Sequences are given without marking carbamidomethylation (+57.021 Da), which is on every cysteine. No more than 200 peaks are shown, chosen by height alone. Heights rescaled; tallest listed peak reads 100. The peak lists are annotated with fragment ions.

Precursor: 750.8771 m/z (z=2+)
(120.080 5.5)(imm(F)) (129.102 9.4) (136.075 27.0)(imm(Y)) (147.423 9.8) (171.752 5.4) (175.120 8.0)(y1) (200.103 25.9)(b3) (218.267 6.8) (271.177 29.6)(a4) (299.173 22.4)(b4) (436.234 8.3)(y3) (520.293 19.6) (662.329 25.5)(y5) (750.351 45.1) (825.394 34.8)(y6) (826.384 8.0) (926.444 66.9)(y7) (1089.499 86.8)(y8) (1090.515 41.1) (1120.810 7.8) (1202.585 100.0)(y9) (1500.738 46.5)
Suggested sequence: AAGVLYTYPENFR - almost certain
Modified residues: none | Elemental formula: C70H101N17O20 | Precursor error: -0.8 ppm | Intensity explained: 69% | Backbone bonds with an ion: 8 of 12 | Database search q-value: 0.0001 | Neutral mass: 1499.740 Da | Residues whose order the peaks leave open: A1-G3, P9-E10, N11-F12

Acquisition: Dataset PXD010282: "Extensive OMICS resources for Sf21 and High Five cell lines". Organisms in this study: Spodoptera frugiperda and Trichoplusia ni. The sample: strain: High Five; material: cells; extract: tryptic peptides, high pH reversed-phase prefractionated; method: MaxQuant Andromeda peak list, HCD FTMS. enzyme=trypsin. Processing: isotope clusters collapsed and converted to charge 1; other peaks left as measured.